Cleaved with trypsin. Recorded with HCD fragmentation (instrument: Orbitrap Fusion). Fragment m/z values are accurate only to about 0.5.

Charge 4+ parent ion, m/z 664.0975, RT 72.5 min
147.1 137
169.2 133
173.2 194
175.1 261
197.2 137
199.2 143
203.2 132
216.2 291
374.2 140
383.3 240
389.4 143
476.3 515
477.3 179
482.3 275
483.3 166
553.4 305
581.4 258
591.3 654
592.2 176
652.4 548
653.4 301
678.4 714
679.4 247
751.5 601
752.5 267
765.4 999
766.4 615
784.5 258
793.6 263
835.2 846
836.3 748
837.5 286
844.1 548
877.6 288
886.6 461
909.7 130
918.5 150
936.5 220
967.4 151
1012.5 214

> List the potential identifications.
VPLTAVAVMPAPHTSITMASSDSTLR (99%)

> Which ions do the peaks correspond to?
ion	m/z
a2	169.2
y1	175.1
b2	197.2
a4 or y7++	383.3
y3	389.4
y4	476.3
y4 iso1	477.3
b5	482.3
b6	581.4
y5	591.3
y5 iso1	592.2
b7	652.4
b7 iso1	653.4
y6	678.4
y6 iso1	679.4
b8	751.5
b8 iso1	752.5
y7	765.4
y7 iso1	766.4
b16-H2O++	784.5
b16++ or y15-H2O++	793.6
b17-H2O++	835.2
b17++	844.1
y17-H2O++	877.6
y17++	886.6
b18++	909.7
y9	967.4

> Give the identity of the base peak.
m/z 765.4 is y7: the last 7 residues (SSDSTLR), charge 1+.

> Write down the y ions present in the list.
y1, y3, y4, y5, y6, y7, y9 and y17.

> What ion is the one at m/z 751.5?
Peak m/z 751.5 -> b8: the first 8 residues (VPLTAVAV), charge 1+.